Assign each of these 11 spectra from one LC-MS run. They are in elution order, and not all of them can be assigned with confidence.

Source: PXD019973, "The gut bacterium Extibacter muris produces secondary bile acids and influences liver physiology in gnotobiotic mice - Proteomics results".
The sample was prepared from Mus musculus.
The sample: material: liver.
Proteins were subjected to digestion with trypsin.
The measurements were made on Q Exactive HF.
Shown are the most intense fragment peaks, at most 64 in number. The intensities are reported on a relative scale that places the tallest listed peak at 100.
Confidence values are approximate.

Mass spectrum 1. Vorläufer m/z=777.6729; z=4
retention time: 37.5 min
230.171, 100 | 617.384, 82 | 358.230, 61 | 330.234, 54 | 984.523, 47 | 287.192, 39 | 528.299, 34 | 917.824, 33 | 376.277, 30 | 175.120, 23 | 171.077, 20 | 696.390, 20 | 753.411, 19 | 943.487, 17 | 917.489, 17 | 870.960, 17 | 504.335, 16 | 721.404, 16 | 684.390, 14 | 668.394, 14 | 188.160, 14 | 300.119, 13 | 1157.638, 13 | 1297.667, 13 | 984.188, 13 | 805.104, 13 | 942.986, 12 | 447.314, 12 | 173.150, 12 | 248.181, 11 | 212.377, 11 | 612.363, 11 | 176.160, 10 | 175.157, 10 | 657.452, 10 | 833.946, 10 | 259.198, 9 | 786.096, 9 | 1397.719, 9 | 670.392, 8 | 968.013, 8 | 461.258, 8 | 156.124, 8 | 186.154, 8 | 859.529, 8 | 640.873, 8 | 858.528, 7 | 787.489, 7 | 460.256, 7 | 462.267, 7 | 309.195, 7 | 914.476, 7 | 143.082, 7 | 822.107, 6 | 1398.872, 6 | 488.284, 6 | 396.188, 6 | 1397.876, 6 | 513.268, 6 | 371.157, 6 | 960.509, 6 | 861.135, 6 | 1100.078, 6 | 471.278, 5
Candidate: [+229.1629]-GAP[+15.9949]GPAGP[+15.9949]K[+229.1629]GSP[+15.9949]GEAGRP[+15.9949]GEAGLP[+15.9949]GAK[+229.1629] (0.75)
Measured neutral mass: 3106.662 Da
Matched peaks:
  143.08 internal-P[+15.9949]G-CO
  171.08 internal-P[+15.9949]G
  230.17 whole tag
  259.20 a(1)
  287.19 b(1)
  300.12 internal-P[+15.9949]GE
  309.20 y(4)++
  330.23 a(2)
  358.23 b(2)
  371.16 internal-P[+15.9949]GEA
  376.28 y(1)
  396.19 internal-P[+15.9949]GPAG
  447.31 y(2)
  471.28 b(3)
  504.34 y(3)
  528.30 b(4)
  612.36 b(9)++
  617.38 y(4)
  640.87 b(10)++
  668.39 a(6)
  684.39 b(11)++
  696.39 b(6)
  721.40 y(13)++
  753.41 b(7)
  787.49 y(6)
  833.95 b(14)++
  858.53 y(7)
  859.53 y(7) iso1
  870.96 y(16)++
  914.48 y(17)++
  917.49 y(25)+++
  917.82 y(25)+++ iso1
  942.99 y(18)++
  943.49 y(18)++ iso1
  1157.64 y(10)

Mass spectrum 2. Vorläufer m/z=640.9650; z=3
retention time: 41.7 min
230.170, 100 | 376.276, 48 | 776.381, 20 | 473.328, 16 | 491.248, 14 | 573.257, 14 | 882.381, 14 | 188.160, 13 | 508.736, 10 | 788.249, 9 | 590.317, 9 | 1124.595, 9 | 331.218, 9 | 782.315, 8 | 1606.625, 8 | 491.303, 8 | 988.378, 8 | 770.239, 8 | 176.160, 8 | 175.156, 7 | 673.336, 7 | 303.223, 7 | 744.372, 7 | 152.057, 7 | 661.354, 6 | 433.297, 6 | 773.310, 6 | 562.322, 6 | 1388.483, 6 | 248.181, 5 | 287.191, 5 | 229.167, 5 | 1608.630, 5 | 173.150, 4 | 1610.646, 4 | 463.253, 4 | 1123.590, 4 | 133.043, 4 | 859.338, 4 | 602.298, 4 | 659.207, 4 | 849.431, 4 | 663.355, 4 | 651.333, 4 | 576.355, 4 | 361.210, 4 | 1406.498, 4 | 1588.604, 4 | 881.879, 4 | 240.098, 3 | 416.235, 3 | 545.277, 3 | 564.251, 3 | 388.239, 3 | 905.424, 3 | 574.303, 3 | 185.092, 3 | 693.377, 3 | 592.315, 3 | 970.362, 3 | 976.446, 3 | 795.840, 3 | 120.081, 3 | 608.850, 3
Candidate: none found
Measured neutral mass: 1919.873 Da

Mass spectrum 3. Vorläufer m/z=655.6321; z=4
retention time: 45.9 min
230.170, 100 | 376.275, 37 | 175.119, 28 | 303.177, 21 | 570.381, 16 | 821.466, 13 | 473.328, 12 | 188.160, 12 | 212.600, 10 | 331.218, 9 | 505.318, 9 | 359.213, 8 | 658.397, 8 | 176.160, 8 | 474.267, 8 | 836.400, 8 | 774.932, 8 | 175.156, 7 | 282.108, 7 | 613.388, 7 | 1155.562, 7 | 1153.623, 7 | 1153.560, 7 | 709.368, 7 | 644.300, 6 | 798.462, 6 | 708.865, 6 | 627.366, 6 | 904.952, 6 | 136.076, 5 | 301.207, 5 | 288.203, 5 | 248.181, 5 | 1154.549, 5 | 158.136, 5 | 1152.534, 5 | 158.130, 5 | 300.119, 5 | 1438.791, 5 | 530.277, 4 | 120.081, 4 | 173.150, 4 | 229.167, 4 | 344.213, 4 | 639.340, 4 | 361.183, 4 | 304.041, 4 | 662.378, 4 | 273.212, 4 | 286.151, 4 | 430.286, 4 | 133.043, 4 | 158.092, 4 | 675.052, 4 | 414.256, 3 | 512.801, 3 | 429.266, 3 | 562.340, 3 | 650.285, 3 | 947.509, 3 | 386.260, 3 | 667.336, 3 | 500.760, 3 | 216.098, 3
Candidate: [+229.1629]-EGNHK[+229.1629]PGTDYLK[+229.1629]PPK[+229.1629], carrying a sodium ion in place of a proton (+21.982 Da) at an undetermined site (0.90)
Measured neutral mass: 2618.499 Da
Matched peaks:
  136.08 imm. Y
  230.17 whole tag
  331.22 a(1)
  359.21 b(1)
  376.28 y(1)
  473.33 y(2)
  512.80 b(5)++
  530.28 b(3)
  570.38 y(3)
  613.39 internal-K[+229.1629]PGT
  639.34 a(4)
  667.34 b(4)
  708.87 b(9)++
  709.37 b(9)++ iso1
  798.46 y(10)++

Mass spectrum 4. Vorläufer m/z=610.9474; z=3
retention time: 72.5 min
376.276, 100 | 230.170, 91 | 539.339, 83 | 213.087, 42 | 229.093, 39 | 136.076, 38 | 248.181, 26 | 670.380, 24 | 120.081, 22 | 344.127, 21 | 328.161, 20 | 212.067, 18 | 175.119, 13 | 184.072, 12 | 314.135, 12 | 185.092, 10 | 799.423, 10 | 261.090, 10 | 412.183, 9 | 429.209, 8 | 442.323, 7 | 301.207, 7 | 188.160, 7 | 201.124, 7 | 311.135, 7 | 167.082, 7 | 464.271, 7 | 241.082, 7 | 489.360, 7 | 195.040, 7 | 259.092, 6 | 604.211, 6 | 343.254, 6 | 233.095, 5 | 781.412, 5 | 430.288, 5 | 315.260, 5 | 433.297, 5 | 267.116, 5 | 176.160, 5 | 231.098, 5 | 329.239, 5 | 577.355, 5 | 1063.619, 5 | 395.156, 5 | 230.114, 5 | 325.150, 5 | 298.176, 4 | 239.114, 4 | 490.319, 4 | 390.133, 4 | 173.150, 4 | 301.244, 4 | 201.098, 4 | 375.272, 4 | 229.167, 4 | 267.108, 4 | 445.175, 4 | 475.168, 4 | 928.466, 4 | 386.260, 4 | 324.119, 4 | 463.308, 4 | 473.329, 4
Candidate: NNVTPDMMEEMYK[+229.1629] (0.99)
Modified residues: a TMT 6/10/11-plex tag on K13
Formula: C74[13C]4H124N17[15N]O26S3
Backbone bonds with an ion: 8 of 12
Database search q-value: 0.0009
Measured neutral mass: 1829.820 Da
Order not shown by the fragments: P5-M8
Matched peaks:
  136.08 imm. Y
  185.09 internal-PD-CO
  201.10 a(2)
  201.12 internal-VT
  212.07 b(2)-NH3
  213.09 internal-PD
  229.09 b(2)
  230.17 whole tag
  231.10 internal-EE-CO
  233.10 internal-ME-CO
  241.08 internal-EE-H2O
  259.09 internal-EE
  261.09 internal-ME
  298.18 internal-VTP
  311.14 b(3)-NH3
  314.14 internal-TPD
  328.16 b(3)
  344.13 internal-PDM
  376.28 y(1)
  390.13 internal-MEE
  412.18 b(4)-NH3
  429.21 b(4)
  445.18 internal-TPDM
  475.17 internal-PDMM
  539.34 y(2)
  604.21 internal-PDMME
  670.38 y(3)
  781.41 y(4)-H2O
  799.42 y(4)
  928.47 y(5)

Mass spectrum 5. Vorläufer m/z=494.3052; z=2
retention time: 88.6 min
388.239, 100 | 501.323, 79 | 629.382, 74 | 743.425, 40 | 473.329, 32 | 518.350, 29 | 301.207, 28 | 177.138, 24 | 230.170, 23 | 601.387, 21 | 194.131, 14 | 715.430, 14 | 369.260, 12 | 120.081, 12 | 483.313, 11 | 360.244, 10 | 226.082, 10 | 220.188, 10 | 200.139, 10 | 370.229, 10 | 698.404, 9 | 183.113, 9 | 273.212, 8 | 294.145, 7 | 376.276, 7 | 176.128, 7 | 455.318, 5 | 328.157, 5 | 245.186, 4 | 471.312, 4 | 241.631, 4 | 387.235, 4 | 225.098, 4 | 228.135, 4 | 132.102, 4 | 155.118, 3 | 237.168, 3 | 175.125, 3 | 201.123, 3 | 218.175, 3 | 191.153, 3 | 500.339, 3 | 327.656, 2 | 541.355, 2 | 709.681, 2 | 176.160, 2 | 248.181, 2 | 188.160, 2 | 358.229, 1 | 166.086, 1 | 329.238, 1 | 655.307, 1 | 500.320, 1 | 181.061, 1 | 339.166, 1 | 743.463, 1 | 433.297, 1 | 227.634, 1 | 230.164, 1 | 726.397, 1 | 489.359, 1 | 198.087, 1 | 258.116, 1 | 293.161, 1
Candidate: [+229.1629]-ASLQNLL (0.98)
Modified residues: a TMT 6/10/11-plex tag on the N-terminus
Formula: C41[13C]4H79N10[15N]O13
Backbone bonds with an ion: 6 of 6
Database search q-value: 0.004
Measured neutral mass: 986.596 Da
Order not shown by the fragments: none
Matched peaks:
  132.10 y(1)
  183.11 internal-SL-H2O
  200.14 internal-NL-CO
  201.12 internal-SL
  228.14 internal-NL
  230.17 whole tag
  245.19 y(2)
  273.21 a(1)
  301.21 b(1)
  360.24 a(2)
  370.23 b(2)-H2O
  388.24 b(2)
  473.33 a(3)
  483.31 b(3)-H2O
  501.32 b(3)
  601.39 a(4)
  629.38 b(4)
  715.43 a(5)
  726.40 b(5)-NH3
  743.43 b(5)

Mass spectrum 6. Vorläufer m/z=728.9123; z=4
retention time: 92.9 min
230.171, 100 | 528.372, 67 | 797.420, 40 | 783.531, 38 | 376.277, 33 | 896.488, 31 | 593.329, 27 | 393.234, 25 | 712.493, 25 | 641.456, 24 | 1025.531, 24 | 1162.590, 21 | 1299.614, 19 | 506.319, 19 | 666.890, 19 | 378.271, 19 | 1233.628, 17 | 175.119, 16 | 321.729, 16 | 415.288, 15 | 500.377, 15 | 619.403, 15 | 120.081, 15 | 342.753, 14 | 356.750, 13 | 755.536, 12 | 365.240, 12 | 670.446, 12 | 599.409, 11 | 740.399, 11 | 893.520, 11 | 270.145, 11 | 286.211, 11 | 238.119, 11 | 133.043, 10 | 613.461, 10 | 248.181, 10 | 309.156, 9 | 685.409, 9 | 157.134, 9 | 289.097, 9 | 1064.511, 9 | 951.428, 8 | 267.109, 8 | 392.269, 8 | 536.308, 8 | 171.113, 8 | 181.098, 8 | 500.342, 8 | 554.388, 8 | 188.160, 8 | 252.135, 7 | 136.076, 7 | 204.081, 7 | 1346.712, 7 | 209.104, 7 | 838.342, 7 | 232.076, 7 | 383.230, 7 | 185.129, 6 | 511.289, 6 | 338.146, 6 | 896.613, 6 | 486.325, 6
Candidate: K[+229.1629]GLIAAIC[+57.0215]AGPTALLAHEVGFGC[+57.0215]K[+229.1629] (0.95)
Modified residues: a TMT 6/10/11-plex tag on K1, carbamidomethylation on C8, carbamidomethylation on C23 and a TMT 6/10/11-plex tag on K24
Formula: C125[13C]8H220N32[15N]2O34S2
Backbone bonds with an ion: 16 of 23
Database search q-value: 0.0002
Measured neutral mass: 2911.620 Da
Order not shown by the fragments: K1-G2, C8-L14
Matched peaks:
  120.08 imm. F
  133.04 imm. C(cam)
  157.13 internal-IA-CO
  171.11 internal-GL
  185.13 internal-IA
  204.08 internal-C[+57.0215]A-CO
  209.10 internal-AH
  230.17 whole tag
  232.08 internal-C[+57.0215]A
  252.14 internal-PTA-H2O
  267.11 internal-HE
  270.15 internal-PTA
  289.10 internal-C[+57.0215]AG
  338.15 internal-AHE
  356.75 b(5)++
  376.28 y(1)
  383.23 internal-PTAL
  392.27 b(6)++
  415.29 b(2)
  500.38 a(3)
  528.37 b(3)
  536.31 y(2)
  593.33 y(3)
  613.46 a(4)
  641.46 b(4)
  712.49 b(5)
  740.40 y(4)
  755.54 a(6)
  783.53 b(6)
  797.42 y(5)
  896.49 y(6)
  896.61 b(7)
  1025.53 y(7)
  1162.59 y(8)
  1233.63 y(9)
  1346.71 y(10)

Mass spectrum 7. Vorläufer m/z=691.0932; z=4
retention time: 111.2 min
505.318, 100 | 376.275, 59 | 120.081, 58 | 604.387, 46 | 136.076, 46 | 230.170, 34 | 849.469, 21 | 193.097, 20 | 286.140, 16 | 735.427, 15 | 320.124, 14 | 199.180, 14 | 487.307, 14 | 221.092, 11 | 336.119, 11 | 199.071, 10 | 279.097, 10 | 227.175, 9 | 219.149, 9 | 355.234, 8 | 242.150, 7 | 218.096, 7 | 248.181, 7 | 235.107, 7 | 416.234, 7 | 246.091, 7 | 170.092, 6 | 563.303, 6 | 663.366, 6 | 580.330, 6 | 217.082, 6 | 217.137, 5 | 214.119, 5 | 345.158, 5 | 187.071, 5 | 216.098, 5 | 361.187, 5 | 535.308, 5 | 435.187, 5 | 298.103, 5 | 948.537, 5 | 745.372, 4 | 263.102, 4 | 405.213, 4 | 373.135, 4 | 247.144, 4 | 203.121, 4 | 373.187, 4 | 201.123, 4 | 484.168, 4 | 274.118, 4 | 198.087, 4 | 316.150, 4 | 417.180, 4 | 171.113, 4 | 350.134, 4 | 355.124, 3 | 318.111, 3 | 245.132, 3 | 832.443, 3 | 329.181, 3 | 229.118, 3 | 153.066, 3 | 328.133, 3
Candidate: ILQSSSEVGYDAMLGDFVNMVEK[+229.1629] (0.90)
Modified residues: a TMT 6/10/11-plex tag on K23
Formula: C118[13C]4H194N27[15N]O40S2
Backbone bonds with an ion: 9 of 22
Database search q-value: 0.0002
Measured neutral mass: 2760.344 Da
Order not shown by the fragments: S4-E7, V8-F17
Matched peaks:
  120.08 imm. F
  136.08 imm. Y
  171.11 internal-LG
  187.07 internal-DA
  193.10 internal-GY-CO
  198.09 internal-QS-H2O
  199.07 internal-SE-H2O
  199.18 a(2)
  201.12 internal-EV-CO
  214.12 internal-VN
  216.10 internal-QS
  217.08 internal-SE
  217.14 internal-ML-CO
  218.10 internal-NM-CO
  219.15 internal-FV-CO
  221.09 internal-GY
  227.18 b(2)
  229.12 internal-EV
  230.17 whole tag
  235.11 internal-DF-CO
  242.15 internal-LQ
  245.13 internal-ML
  246.09 internal-NM
  247.14 internal-FV
  263.10 internal-DF
  279.10 internal-YD
  286.14 internal-EVG
  316.15 internal-SEV
  318.11 internal-DAM
  320.12 internal-GDF
  329.18 internal-LQS
  336.12 internal-GYD
  345.16 internal-VNM
  350.13 internal-YDA
  355.23 b(3)
  361.19 internal-FVN
  373.19 internal-AMLG
  376.28 y(1)
  416.23 y(5)-H2O++
  417.18 internal-MLGD
  435.19 internal-VGYD
  487.31 y(2)-H2O
  505.32 y(2)
  604.39 y(3)
  735.43 y(4)
  745.37 b(7)
  832.44 y(5)-NH3
  849.47 y(5)
  948.54 y(6)

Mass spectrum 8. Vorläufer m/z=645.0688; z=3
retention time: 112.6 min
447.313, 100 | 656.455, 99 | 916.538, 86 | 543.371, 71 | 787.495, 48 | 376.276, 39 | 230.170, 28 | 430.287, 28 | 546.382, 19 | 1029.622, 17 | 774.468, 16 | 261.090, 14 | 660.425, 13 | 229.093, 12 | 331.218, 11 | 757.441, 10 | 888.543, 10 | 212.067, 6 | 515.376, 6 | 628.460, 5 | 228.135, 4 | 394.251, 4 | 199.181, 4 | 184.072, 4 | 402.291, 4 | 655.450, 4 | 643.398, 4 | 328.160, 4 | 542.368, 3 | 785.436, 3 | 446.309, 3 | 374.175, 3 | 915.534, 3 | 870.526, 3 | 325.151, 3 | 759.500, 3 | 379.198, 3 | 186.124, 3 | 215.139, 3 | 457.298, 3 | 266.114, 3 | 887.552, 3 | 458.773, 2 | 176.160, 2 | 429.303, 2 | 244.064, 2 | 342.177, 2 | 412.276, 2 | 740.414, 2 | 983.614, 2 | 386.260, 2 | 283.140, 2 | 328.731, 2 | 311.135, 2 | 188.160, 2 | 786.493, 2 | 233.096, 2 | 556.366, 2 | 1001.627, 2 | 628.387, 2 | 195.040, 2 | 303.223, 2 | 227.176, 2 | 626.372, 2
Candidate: none found
Measured neutral mass: 1932.185 Da

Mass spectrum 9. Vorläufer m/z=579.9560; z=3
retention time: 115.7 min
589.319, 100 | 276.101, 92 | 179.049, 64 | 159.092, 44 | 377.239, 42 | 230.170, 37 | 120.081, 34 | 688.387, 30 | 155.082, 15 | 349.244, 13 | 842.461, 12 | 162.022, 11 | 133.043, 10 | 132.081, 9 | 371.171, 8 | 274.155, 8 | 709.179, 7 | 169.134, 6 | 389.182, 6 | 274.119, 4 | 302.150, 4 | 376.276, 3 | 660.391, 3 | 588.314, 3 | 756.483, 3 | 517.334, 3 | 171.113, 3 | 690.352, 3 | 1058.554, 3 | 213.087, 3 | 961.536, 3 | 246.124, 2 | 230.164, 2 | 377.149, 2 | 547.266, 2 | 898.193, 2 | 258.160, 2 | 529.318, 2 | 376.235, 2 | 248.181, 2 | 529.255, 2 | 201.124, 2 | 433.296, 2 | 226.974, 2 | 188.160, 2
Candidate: [+229.1629]-FPDVPGFSWVTPC[+57.0215] (0.99)
Modified residues: a TMT 6/10/11-plex tag on the N-terminus and carbamidomethylation on C13
Formula: C80[13C]4H117N16[15N]O21S
Backbone bonds with an ion: 7 of 12
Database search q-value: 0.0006
Measured neutral mass: 1736.846 Da
Order not shown by the fragments: P2-D3, P5-G6, F7-V10
Matched peaks:
  120.08 imm. F
  133.04 imm. C(cam)
  155.08 internal-PG
  159.09 imm. W
  179.05 y(1)
  201.12 internal-VT
  213.09 internal-PD
  230.17 whole tag
  246.12 internal-SW-CO
  274.12 internal-SW
  276.10 y(2)
  302.15 internal-PGF
  349.24 a(1)
  377.15 y(3)
  377.24 b(1)
  389.18 internal-PGFS
  589.32 b(3)
  660.39 a(4)
  688.39 b(4)
  842.46 b(6)
  1058.55 b(8)-H2O

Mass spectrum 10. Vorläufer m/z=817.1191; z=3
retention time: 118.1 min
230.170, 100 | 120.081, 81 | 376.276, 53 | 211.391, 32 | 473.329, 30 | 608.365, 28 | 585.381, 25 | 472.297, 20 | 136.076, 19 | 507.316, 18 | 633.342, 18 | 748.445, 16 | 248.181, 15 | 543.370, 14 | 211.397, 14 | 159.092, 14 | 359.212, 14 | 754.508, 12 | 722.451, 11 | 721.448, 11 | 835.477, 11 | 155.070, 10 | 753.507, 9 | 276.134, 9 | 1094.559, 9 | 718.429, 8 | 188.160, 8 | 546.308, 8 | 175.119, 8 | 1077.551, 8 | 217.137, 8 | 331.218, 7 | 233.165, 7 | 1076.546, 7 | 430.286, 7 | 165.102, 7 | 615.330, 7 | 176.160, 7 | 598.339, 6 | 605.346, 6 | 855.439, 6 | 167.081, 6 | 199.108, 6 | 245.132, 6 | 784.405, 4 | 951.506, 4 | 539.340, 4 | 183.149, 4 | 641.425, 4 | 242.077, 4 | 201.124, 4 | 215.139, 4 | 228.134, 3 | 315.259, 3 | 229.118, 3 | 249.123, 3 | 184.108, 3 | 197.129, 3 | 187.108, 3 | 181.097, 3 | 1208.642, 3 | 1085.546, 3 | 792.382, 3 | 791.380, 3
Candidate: [+229.1629]-EIIYSN[+0.9840]GSLLFQMITMK[+229.1629] isolated at M+2 (0.90)
Modified residues: a TMT 6/10/11-plex tag on the N-terminus, deamidation on N6 and a TMT 6/10/11-plex tag on K17
Formula: C106[13C]8H185N21[15N]2O31S2
Backbone bonds with an ion: 10 of 16
Measured neutral mass: 2448.335 Da (M+2 peak)
Order not shown by the fragments: N6-S8, L9-M13
Matched peaks:
  120.08 imm. F
  136.08 imm. Y
  197.13 internal-IT-H2O
  201.12 internal-SL
  215.14 internal-IT
  217.14 internal-MI-CO
  230.17 whole tag
  245.13 internal-MI
  276.13 internal-FQ
  331.22 a(1)
  359.21 b(1)
  376.28 y(1)
  472.30 b(2)
  507.32 y(2)
  585.38 b(3)
  608.37 y(3)
  721.45 y(4)
  722.45 y(4) iso1
  748.45 b(4)
  835.48 b(5)
  1076.55 b(8)-H2O
  1077.55 b(8)-H2O iso1
  1094.56 b(8)

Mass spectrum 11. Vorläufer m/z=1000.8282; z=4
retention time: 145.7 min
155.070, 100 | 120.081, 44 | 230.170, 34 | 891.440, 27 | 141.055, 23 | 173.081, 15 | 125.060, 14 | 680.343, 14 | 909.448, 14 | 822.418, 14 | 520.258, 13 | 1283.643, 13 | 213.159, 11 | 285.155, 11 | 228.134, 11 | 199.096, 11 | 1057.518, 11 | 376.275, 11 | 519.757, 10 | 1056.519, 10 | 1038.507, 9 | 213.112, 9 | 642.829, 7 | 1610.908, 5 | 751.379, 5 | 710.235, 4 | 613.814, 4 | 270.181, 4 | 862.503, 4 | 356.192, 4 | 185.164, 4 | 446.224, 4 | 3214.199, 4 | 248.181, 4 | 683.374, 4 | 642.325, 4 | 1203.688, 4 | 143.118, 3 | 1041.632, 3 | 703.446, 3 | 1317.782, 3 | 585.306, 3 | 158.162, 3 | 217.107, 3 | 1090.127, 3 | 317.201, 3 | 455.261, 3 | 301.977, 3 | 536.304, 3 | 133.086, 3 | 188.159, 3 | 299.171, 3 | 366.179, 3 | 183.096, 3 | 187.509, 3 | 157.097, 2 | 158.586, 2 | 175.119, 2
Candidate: [+229.1629]-STFDAASFIGGIVLVLGVQAVIFFLYK[+229.1629]FC[+57.0215]K[+229.1629] isolated at M+2 (0.85) / [+229.1629]-STFDAASFIGGIVLVLGVQ[+0.9840]AVIFFLYK[+229.1629]FC[+57.0215]K[+229.1629] isolated at M+1 (0.05)
A deamidated peptide is hard to tell from a heavier isotope of the unmodified one.
Modified residues: a TMT 6/10/11-plex tag on the N-terminus, a TMT 6/10/11-plex tag on K27, carbamidomethylation on C29 and a TMT 6/10/11-plex tag on K30
Formula: C185[13C]12H304N37[15N]3O45S
Backbone bonds with an ion: 13 of 29
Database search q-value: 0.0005
Measured neutral mass: 3999.284 Da (M+2 peak)
Order not shown by the fragments: T2-D4, I9-G11, I12-V21, F23-L25, Y26-K27
Matched peaks (first sequence):
  120.08 imm. F
  228.13 internal-IGG
  230.17 whole tag
  270.18 internal-GIV
  285.16 internal-GVQ
  299.17 internal-VQA
  317.20 b(1)
  356.19 internal-GVQA
  376.28 y(1)
  536.30 y(2)
  680.34 b(4)
  683.37 y(3)
  751.38 b(5)
  822.42 b(6)
  862.50 y(9)++
  891.44 b(7)-H2O
  909.45 b(7)
  1038.51 b(8)-H2O
  1056.52 b(8)
  1057.52 b(8) iso1
  1203.69 y(5)
  1283.64 b(11)
  1610.91 y(8)